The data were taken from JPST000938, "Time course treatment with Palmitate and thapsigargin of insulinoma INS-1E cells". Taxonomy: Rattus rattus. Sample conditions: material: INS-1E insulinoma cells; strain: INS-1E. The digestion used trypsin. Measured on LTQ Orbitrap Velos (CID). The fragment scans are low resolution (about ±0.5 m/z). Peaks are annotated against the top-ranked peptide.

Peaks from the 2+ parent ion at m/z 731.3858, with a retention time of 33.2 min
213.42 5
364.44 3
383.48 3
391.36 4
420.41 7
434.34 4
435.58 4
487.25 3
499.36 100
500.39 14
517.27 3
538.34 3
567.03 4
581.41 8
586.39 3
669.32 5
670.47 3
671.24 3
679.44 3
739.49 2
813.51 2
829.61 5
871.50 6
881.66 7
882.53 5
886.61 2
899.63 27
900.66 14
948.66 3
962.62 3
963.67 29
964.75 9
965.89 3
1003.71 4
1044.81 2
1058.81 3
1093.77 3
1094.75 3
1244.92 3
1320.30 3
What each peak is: 499.36 -> y4, 364.44 -> y6++ +LD, 881.66 -> y8 +PG, 434.34 -> b1 +[iTRAQ8plex]-E, 581.41 -> b2 +M[Oxidation], 963.67 -> b6, 500.39 -> y4 13C, 882.53 -> y8 13C, 964.75 -> b6 13C
What it could be:
1) [iTRAQ8plex]-EM[Oxidation]PGLDPNLR | probable
Mods: an iTRAQ 8-plex tag on the N-terminus and oxidation on M2 | Calculated monoisotopic mass: 1460.7600 Da | Precursor error: -2.0 ppm | Cleavages seen: 4 of 9 | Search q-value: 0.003 | Precursor neutral mass: 1460.757 Da | Residues whose order the peaks leave open: P3-G4, L5-D6, P7-R10